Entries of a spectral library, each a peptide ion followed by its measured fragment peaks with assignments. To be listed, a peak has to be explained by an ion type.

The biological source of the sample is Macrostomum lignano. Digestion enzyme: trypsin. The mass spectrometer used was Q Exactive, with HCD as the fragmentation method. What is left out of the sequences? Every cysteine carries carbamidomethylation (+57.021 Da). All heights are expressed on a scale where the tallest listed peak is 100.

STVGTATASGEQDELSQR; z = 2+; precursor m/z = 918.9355
159.08 8 GT internal
161.09 7 a2
171.08 13 b2-H2O
173.09 9 TA internal
175.12 23 y1
189.09 20 b2
240.13 11 TVG-H2O internal
258.14 12 TVG internal
270.14 28 b3-H2O
303.18 9 y2
327.17 10 b4-H2O
345.18 9 b4
390.21 34 y3
428.21 14 b5-H2O
499.25 15 b6-H2O
503.29 19 y4
600.30 8 b7-H2O
632.34 30 y5
747.36 16 y6
875.42 21 y7
1004.46 13 y8
1061.49 66 y9
1148.52 100 y10
1219.56 69 y11
1320.60 75 y12
1391.64 40 y13
1492.69 10 y14
1549.71 21 y15
Probability correct: 0.99